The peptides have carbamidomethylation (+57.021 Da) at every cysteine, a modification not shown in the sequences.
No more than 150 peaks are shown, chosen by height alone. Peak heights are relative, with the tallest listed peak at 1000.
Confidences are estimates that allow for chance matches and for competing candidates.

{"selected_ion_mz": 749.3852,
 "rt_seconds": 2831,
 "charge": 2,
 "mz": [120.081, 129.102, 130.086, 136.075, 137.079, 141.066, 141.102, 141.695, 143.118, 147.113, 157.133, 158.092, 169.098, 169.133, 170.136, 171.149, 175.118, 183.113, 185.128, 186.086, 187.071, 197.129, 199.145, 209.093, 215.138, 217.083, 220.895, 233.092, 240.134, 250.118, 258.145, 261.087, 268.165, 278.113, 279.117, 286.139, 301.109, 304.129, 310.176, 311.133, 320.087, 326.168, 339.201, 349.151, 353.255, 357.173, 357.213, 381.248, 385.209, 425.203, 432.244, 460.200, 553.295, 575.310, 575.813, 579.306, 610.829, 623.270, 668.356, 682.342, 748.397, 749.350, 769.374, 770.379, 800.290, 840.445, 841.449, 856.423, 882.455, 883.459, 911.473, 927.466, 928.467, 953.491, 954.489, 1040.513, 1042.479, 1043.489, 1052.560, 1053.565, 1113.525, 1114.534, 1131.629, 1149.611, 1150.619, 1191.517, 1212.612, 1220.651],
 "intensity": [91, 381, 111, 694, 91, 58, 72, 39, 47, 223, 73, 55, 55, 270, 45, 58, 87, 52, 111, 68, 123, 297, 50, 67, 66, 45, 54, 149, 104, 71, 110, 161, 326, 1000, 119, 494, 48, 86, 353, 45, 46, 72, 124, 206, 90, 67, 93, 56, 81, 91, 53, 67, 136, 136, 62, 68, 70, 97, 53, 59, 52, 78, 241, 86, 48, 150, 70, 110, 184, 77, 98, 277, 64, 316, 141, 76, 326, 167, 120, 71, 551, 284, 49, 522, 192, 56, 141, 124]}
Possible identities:
  YNAPVAISEKDYK, almost certain
Matched intensity: 62%
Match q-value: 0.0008
Residues whose order the peaks leave open: Y1-N2
Peaks accounted for: 129.102: y1-H2O | 130.086: y1-NH3 | 136.075: immonium Y | 137.079: immonium Y M+1 | 141.102: internal AP-CO | 147.113: y1 | 157.133: internal AI-CO | 158.092: internal NA-CO | 169.098: internal AP | 169.133: internal PV-CO | 170.136: internal PV-CO M+1 | 185.128: internal AI | 186.086: internal NA | 197.129: internal PV | 217.083: internal SE | 240.134: internal EK-H2O | 250.118: a2 | 258.145: internal EK | 261.087: b2-NH3 | 268.165: internal APV | 278.113: b2 | 279.117: b2 M+1 | 310.176: y2 | 339.201: internal APVA | 349.151: b3 | 381.248: internal PVAI | 425.203: y3 | 460.200: internal SEKD | 553.295: y4 | 575.310: y10 2+ | 575.813: y10 2+ M+1 | 610.829: y11 2+ | 682.342: y5 | 769.374: y6 | 770.379: y6 M+1 | 882.455: y7 | 883.459: y7 M+1 | 953.491: y8 | 954.489: y8 M+1 | 1052.560: y9 | 1053.565: y9 M+1 | 1149.611: y10 | 1150.619: y10 M+1 | 1220.651: y11

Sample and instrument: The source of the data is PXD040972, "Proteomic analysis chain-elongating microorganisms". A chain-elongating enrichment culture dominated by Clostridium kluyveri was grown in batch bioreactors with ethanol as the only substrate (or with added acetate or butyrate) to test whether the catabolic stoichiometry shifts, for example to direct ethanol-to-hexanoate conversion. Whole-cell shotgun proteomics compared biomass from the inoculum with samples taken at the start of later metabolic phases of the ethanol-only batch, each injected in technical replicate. Cell pellets lysed by bead beating in TEAB/NaDOC/B-PER, TCA precipitation, reduction, alkylation, trypsin digestion, HLB SPE; nanoLC C18 (EASY-nLC 1200) with Q Exactive Plus Orbitrap, DDA top 10, label-free quantification. Sample conditions: organism: Clostridium kluyveri-dominated enrichment culture; material: cell pellet; medium: mineral medium. Protease used: trypsin. The technique used to fragment the peptides was HCD.